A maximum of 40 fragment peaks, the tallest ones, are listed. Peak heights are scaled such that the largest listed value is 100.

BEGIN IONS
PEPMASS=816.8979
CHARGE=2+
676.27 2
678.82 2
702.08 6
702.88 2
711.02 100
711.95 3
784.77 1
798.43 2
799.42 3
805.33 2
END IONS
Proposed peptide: VLPM(ox)NTGVEGGETANK [0.60]
Precursor neutral mass: 1631.781 Da
Fragment ions: y14 2+ (711.02)

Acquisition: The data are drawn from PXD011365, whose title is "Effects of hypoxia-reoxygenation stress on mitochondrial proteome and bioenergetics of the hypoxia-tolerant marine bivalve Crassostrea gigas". Sample source (organism): Magallana gigas. Gill mitochondria isolated; total proteins separated by 1D PAGE and in-gel trypsin digested (LTQ Orbitrap Classic), or phosphoproteins enriched with Pro-Q Diamond, short 1D PAGE cleanup, in-gel digestion, StageTips; C18 nanoLC, data-dependent CID MS/MS on LTQ Orbitrap Velos. Conditions of this sample: material: gill mitochondria; extract: phosphoprotein-enriched mitochondrial proteins. The proteins had been digested by trypsin. Low-resolution MS/MS; allow 0.5 m/z on fragment masses.